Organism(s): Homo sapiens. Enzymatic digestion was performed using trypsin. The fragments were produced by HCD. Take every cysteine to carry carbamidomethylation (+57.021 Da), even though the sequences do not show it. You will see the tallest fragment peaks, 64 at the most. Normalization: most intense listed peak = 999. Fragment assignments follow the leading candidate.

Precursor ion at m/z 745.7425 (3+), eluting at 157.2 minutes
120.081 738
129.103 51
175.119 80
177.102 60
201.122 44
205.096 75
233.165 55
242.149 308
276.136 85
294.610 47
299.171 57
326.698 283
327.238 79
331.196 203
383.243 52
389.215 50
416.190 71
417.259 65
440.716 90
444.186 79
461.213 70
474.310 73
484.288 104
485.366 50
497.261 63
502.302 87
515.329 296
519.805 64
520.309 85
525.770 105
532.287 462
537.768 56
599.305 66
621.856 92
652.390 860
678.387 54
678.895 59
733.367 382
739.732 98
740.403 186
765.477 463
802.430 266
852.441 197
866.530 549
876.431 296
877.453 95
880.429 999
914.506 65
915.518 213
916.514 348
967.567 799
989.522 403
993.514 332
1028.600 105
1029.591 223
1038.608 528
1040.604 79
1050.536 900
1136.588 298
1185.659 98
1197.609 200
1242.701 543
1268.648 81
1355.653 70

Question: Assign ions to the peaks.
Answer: immonium F (120.081) | y1 (175.119) | int(GF-CO) (177.102) | int(GF) (205.096) | int(QI) (242.149) | int(GFA) (276.136) | y5++ (326.698) | y6++ (383.243) | b3 (417.259) | b8++ (440.716) | y8++ (484.288) | b9++ (497.261) | y4 (515.329) | y9++ (519.805) | b10++ (525.770) | b4 (532.287) | b11++ (599.305) | y11++ (621.856) | y5 (652.390) | y12++ (678.387) | b7 (733.367) | parent-H2O+++ (739.732) | y6 (765.477) | b16-NH3++ (852.441) | y7 (866.530) | b8 (880.429) | y8 (967.567) | b9 (993.514) | y9 (1038.608) | b10 (1050.536) | y10 (1185.659) | b11 (1197.609) | y11 (1242.701) | b12 (1268.648)

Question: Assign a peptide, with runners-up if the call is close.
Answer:
  RFLN(deam)SGGFIGFATTIHQIVR [99%]

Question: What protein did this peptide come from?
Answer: Multifunctional procollagen lysine hydroxylase and glycosyltransferase LH3 (PLOD3, O60568), residues 162 to 181.

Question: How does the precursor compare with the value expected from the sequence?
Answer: Since the calculated m/z is 745.7393, the error works out to +4.3 ppm.

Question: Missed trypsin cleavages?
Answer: Missed after R1; count 1.

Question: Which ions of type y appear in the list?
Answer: y1, y4, y5, y6, y7, y8, y9, y10, y11 and y12.